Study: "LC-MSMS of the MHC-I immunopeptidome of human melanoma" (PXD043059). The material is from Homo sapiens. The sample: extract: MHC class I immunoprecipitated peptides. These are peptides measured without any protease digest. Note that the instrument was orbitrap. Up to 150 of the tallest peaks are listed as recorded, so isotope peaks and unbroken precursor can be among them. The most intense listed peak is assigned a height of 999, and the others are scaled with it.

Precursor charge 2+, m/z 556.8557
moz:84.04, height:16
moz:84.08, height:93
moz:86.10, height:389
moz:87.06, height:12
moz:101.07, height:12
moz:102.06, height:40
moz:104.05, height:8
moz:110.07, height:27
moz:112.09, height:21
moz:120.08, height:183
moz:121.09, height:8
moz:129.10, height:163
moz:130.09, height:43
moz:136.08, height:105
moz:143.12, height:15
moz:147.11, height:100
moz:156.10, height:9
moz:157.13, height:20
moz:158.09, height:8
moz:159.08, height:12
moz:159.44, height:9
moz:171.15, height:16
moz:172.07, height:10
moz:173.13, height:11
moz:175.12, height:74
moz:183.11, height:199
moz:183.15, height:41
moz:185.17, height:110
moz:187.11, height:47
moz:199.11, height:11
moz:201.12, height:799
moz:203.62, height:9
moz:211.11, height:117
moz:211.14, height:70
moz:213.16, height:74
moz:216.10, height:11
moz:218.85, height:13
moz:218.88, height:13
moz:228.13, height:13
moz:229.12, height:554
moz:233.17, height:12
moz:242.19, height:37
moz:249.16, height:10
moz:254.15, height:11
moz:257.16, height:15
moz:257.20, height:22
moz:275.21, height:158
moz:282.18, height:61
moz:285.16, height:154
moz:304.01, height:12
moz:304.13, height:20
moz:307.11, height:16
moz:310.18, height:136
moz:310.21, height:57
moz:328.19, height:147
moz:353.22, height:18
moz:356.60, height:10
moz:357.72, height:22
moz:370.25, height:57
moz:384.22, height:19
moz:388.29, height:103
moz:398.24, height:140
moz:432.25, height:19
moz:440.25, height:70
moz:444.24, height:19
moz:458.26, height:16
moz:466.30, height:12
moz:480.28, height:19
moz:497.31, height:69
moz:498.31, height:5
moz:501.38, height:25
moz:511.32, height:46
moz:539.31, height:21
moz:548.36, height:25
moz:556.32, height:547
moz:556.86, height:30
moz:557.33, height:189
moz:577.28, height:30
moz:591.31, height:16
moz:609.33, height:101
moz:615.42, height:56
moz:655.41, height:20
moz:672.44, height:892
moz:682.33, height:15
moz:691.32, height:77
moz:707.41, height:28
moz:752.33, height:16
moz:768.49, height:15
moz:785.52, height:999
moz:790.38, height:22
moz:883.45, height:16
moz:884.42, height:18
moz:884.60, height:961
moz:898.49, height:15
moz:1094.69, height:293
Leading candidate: EVVLGNIIKK (confidence 99%)
PTMs: none
Molecular formula: C51H93N13O14
Calculated mass: 1111.6965 Da
Mass error: +0.3 ppm
Explained intensity: 69%
Backbone bonds with an ion: 8 of 9
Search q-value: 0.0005
Protein's organism: Homo sapiens
Measured neutral mass: 1111.697 Da
Order not fixed by the main ion series: E1-V2
Fragment ions:
| m/z | ion |
|---|---|
| 84.04 | E-H2O immonium |
| 84.08 | K-NH3 immonium |
| 86.10 | L/I immonium |
| 87.06 | N immonium |
| 102.06 | a1 |
| 129.10 | y1-H2O |
| 130.09 | y1-NH3 |
| 147.11 | y1 |
| 172.07 | internal-GN |
| 185.17 | internal-VL-CO |
| 201.12 | a2 |
| 211.11 | b2-H2O |
| 213.16 | internal-VL |
| 228.13 | internal-NI |
| 229.12 | b2 |
| 242.19 | internal-IK |
| 257.20 | y2-H2O |
| 275.21 | y2 |
| 285.16 | internal-LGN |
| 310.18 | b3-H2O |
| 328.19 | b3 |
| 384.22 | internal-VLGN |
| 388.29 | y3 |
| 398.24 | internal-LGNI |
| 480.28 | b5-H2O |
| 501.38 | y4 |
| 615.42 | y5 |
| 655.41 | y6-NH3 |
| 672.44 | y6 |
| 707.41 | b7-H2O |
| 768.49 | y7-NH3 |
| 785.52 | y7 |
| 884.60 | y8 |